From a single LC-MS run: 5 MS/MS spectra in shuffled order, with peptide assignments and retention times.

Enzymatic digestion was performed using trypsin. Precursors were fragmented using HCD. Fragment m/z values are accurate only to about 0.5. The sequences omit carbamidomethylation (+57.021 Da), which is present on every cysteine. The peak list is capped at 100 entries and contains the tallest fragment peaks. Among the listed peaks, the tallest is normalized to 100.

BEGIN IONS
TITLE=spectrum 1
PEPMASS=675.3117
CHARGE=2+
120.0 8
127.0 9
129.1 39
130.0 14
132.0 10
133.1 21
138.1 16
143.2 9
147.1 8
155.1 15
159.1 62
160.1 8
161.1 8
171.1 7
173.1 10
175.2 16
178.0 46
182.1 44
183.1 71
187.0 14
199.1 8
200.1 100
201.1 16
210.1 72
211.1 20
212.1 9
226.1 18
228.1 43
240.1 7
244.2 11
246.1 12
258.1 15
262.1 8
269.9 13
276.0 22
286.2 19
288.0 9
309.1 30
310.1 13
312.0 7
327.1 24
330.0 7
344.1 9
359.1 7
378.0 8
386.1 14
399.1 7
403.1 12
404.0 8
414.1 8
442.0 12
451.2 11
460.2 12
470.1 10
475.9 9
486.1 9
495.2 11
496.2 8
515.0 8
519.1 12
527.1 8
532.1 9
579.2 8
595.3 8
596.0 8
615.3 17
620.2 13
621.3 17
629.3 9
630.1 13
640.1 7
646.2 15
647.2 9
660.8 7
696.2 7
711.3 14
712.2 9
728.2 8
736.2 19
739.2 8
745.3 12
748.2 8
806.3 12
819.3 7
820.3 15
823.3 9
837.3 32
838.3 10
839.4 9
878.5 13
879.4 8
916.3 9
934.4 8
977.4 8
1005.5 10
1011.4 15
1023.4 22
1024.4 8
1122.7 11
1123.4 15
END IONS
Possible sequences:
- QVVWTDKDCQA - 0.99
Annotated peaks:
621.3: y(5)
736.2: y(6)
837.3: y(7)
1023.4: y(8)
228.1: b(2)
327.1: b(3)
819.3: y(7)-H2O
820.3: y(7)-NH3
210.1: b(2)-H2O
495.2: b(4)-H2O
711.3: b(6)-H2O
200.1: a(2) or y(2)-H2O
159.1: W immonium
838.3: y(7) 13C
1024.4: y(8) 13C
RT: 34.2 min

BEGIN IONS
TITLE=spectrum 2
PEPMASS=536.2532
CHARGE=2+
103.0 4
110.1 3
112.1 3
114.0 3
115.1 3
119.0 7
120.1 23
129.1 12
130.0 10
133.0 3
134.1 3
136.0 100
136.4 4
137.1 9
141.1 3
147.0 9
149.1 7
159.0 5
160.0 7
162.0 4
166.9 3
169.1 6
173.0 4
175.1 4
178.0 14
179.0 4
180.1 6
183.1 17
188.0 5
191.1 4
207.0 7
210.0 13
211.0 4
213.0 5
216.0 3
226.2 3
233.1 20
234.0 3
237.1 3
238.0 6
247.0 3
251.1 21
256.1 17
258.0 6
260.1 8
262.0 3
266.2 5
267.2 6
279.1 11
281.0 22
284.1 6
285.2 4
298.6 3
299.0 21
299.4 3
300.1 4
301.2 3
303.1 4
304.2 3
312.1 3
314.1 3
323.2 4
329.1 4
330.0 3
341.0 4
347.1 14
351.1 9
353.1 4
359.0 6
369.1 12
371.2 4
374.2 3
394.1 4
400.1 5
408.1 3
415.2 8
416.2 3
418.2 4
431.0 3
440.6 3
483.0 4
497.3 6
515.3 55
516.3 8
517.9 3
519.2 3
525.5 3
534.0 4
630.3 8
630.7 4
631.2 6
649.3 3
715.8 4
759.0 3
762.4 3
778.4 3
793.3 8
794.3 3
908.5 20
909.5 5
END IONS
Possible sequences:
- YDYDPASLK - 0.99
Annotated peaks:
147.0: y(1)
260.1: y(2)
347.1: y(3)
418.2: y(4)
210.0: y(4)++
515.3: y(5)
630.3: y(6)
793.3: y(7)
908.5: y(8)
279.1: b(2)
129.1: y(1)-H2O
497.3: y(5)-H2O
251.1: a(2)
516.3: y(5) 13C
909.5: y(8) 13C
RT: 39.5 min

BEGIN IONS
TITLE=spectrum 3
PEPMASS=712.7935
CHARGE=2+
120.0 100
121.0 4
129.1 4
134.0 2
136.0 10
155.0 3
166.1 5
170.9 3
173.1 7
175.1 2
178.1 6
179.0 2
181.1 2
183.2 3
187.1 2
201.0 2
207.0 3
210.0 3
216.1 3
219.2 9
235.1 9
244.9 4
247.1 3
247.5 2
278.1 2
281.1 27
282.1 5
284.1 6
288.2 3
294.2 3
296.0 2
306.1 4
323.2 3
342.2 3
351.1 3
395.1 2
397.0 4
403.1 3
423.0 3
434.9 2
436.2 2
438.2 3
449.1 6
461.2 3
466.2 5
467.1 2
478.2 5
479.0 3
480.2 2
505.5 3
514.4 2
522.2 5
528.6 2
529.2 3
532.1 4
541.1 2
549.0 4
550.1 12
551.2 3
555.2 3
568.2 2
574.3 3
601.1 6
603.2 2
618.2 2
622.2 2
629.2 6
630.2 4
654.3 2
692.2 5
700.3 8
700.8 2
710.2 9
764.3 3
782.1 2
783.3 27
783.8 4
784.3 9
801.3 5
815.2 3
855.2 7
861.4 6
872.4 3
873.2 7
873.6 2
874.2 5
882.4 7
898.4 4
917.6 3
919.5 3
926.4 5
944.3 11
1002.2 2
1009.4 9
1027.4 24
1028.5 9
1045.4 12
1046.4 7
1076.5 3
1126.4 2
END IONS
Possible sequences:
- EDPHACYATVFD - 0.99
Annotated peaks:
134.0: y(1)
281.1: y(2)
550.1: b(5)
710.2: b(6)
873.2: b(7)
944.3: b(8)
1045.4: b(9)
461.2: b(4)-H2O
532.1: b(5)-H2O
692.2: b(6)-H2O
855.2: b(7)-H2O
926.4: b(8)-H2O
1027.4: b(9)-H2O
1126.4: b(10)-H2O
522.2: a(5)
120.0: F immonium
136.0: Y immonium
551.2: b(5) 13C
1028.5: b(9)-H2O 13C
1046.4: b(9) 13C
RT: 47.7 min

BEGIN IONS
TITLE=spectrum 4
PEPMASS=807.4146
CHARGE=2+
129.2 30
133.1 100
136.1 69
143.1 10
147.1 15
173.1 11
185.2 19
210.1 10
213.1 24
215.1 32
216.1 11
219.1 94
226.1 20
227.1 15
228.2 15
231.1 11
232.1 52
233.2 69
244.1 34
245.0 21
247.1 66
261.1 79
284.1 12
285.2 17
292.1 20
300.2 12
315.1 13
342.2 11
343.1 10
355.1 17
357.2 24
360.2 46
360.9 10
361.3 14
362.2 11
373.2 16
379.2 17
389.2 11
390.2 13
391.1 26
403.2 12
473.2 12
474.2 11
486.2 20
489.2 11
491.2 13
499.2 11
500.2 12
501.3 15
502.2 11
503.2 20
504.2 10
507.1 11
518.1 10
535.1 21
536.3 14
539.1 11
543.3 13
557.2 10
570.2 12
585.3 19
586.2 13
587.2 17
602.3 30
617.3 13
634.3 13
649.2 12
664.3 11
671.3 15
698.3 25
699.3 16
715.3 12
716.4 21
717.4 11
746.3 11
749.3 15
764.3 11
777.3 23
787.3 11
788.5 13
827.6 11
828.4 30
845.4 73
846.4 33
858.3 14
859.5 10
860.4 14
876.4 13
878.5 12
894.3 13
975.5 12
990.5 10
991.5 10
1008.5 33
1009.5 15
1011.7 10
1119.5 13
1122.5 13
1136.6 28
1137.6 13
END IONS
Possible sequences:
- FLVLENEYQVFVN - 0.99
Annotated peaks:
133.1: y(1)
232.1: y(2)
379.2: y(3)
261.1: b(2)
360.2: b(3)
473.2: b(4)
602.3: b(5)
716.4: b(6)
845.4: b(7)
1008.5: b(8)
1136.6: b(9)
215.1: y(2)-NH3
342.2: b(3)-H2O
698.3: b(6)-H2O
828.4: b(7)-NH3
990.5: b(8)-H2O
1119.5: b(9)-NH3
233.2: a(2)
136.1: Y immonium
717.4: b(6) 13C
846.4: b(7) 13C
1009.5: b(8) 13C
1137.6: b(9) 13C
RT: 81.6 min

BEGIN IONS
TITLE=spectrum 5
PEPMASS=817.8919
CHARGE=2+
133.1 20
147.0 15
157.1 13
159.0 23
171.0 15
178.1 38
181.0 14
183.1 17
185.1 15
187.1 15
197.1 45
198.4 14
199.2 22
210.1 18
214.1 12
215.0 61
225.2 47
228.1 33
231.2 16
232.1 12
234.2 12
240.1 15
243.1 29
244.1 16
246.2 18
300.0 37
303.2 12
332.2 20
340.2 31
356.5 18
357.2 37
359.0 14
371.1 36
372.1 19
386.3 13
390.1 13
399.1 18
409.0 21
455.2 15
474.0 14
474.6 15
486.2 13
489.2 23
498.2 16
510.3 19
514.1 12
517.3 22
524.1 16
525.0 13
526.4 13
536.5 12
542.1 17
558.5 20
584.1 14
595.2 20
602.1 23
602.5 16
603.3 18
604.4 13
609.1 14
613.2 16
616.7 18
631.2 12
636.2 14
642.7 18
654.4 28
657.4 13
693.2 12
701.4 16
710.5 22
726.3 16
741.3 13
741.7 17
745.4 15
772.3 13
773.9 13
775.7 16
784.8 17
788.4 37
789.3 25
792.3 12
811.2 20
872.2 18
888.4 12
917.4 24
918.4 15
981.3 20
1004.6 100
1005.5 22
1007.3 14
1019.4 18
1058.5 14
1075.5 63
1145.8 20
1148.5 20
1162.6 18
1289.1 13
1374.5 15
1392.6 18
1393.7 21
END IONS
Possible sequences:
- EIDDSASESVLDQVK - 0.99
Annotated peaks:
147.0: y(1)
246.2: y(2)
489.2: y(4)
701.4: y(6)
788.4: y(7)
917.4: y(8)
1004.6: y(9)
1075.5: y(10)
1162.6: y(11)
1392.6: y(13)
243.1: b(2)
631.2: b(6)
228.1: y(2)-H2O
357.2: y(3)-NH3
1058.5: y(10)-NH3
225.2: b(2)-H2O
340.2: b(3)-H2O
455.2: b(4)-H2O
542.1: b(5)-H2O
613.2: b(6)-H2O
215.0: a(2)
918.4: y(8) 13C
1005.5: y(9) 13C
RT: 50.3 min